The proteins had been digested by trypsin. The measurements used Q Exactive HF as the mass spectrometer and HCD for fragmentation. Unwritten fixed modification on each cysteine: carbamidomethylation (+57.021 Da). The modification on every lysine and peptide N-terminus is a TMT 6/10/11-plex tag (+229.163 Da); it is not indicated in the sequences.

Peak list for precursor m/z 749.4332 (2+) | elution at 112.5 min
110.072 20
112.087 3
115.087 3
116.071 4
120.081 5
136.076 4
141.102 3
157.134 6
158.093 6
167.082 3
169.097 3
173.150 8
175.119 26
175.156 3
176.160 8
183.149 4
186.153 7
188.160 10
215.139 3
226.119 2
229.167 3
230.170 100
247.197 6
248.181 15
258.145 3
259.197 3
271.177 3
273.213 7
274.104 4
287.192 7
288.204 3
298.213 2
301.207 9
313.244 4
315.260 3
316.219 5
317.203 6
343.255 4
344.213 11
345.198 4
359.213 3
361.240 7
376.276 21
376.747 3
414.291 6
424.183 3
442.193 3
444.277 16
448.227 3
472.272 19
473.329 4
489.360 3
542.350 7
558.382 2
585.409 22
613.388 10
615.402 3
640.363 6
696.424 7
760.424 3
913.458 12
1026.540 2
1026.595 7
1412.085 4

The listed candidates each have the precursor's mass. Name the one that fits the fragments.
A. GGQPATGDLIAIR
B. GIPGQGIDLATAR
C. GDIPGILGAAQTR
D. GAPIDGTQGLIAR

GGQPATGDLIAIR, candidate A. Matched b and y ions by option: 10 for A, 2 for B, 2 for C and 3 for D.

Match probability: 0.99
Peak assignments: {"y1": 175.119, "y2": 288.204, "y5": 585.409, "y10": 1026.595, "b1": 287.192, "b2": 344.213, "b3": 472.272, "b5": 640.363, "b8": 913.458, "b9": 1026.540, "y1-NH3": 158.093, "y2-NH3": 271.177, "a1": 259.197, "a2": 316.219, "a3": 444.277, "internal TGD": 274.104, "internal LIA": 298.213, "internal PATGD": 442.193, "imm(R-NH3)": 112.087, "intact tag": 230.170}